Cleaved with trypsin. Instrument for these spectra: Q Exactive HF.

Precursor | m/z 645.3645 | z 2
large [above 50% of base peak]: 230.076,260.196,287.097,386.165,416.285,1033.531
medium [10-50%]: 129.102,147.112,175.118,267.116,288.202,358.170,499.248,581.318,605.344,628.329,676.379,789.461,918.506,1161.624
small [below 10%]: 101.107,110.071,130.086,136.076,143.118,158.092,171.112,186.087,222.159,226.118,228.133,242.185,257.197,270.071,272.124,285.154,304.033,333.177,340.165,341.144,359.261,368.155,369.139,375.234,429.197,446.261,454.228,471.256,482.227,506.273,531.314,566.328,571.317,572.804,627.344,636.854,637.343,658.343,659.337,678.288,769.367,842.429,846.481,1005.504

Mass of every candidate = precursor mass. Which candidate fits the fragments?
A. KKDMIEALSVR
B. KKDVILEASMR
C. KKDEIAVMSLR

Which one? C, KKDEIAVMSLR.

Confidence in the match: very high
Assignments: 1033.531: y9, 676.379: y6, 918.506: y8, 1161.624: y10, 789.461: y7, 581.318: y10++, 175.118: y1, 605.344: y5, 288.202: y2, 506.273: y4, 257.197: b2, 636.854: precursor-NH3++, 572.804: y10-NH3++, 158.092: y1-NH3, 375.234: y3, 429.197: int. DEIA, 101.107: a1